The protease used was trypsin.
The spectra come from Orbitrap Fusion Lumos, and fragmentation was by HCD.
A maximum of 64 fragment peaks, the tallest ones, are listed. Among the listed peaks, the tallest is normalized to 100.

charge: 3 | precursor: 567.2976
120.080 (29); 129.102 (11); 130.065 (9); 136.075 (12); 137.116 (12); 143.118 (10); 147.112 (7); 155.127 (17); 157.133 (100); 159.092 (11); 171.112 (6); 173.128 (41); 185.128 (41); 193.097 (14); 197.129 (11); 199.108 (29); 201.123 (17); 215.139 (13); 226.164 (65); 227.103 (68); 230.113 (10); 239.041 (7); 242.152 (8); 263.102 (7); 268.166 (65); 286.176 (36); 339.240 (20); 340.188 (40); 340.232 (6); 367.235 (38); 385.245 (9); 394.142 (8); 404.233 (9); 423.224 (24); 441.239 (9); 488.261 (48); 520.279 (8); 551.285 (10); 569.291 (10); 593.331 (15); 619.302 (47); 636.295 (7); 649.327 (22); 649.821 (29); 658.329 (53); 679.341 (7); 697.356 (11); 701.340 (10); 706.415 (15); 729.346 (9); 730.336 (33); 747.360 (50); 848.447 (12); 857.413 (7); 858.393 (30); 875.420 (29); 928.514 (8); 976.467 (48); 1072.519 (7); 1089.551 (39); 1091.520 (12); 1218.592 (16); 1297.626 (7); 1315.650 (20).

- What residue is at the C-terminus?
  Lysine [K].

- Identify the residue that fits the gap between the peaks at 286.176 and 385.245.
  The gap comes to 99.069. The residue that fits is valine (V), residue mass 99.068.

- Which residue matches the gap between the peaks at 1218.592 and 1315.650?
  The spacing of 97.058 matches proline (P), whose residue mass is 97.053.

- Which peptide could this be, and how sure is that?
  ALTVPELTQQMFDAK[Label:13C(6)15N(2)]
Assignment confidence: very high

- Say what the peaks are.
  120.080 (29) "F immonium"; 129.102 (11) "?"; 130.065 (9) "?"; 136.075 (12) "?"; 137.116 (12) "y1-H2O"; 143.118 (10) "?"; 147.112 (7) "?"; 155.127 (17) "y1"; 157.133 (100) "a2"; 159.092 (11) "?"; 171.112 (6) "?"; 173.128 (41) "int. TV-CO"; 185.128 (41) "b2"; 193.097 (14) "?"; 197.129 (11) "int. VP"; 199.108 (29) "int. PE-CO"; 201.123 (17) "int. TV"; 215.139 (13) "int. LT"; 226.164 (65) "y2"; 227.103 (68) "int. PE"; 230.113 (10) "int. TQ"; 239.041 (7) "?"; 242.152 (8) "?"; 263.102 (7) "int. FD"; 268.166 (65) "b3-H2O"; 286.176 (36) "b3"; 339.240 (20) "?"; 340.188 (40) "int. PEL"; 340.232 (6) "?"; 367.235 (38) "b4-H2O"; 385.245 (9) "b4"; 394.142 (8) "int. MFD"; 404.233 (9) "?"; 423.224 (24) "?"; 441.239 (9) "int. PELT"; 488.261 (48) "y4"; 520.279 (8) "?"; 551.285 (10) "?"; 569.291 (10) "int. PELTQ"; 593.331 (15) "b6-H2O"; 619.302 (47) "y5"; 636.295 (7) "?"; 649.327 (22) "y11-H2O 2+"; 649.821 (29) "y11-NH3 2+"; 658.329 (53) "y11 2+"; 679.341 (7) "?"; 697.356 (11) "int. PELTQQ"; 701.340 (10) "?"; 706.415 (15) "b7-H2O"; 729.346 (9) "y6-H2O"; 730.336 (33) "y6-NH3"; 747.360 (50) "y6"; 848.447 (12) "?"; 857.413 (7) "y7-H2O"; 858.393 (30) "y7-NH3"; 875.420 (29) "y7"; 928.514 (8) "?"; 976.467 (48) "y8"; 1072.519 (7) "y9-NH3"; 1089.551 (39) "y9"; 1091.520 (12) "?"; 1218.592 (16) "y10"; 1297.626 (7) "y11-H2O"; 1315.650 (20) "y11".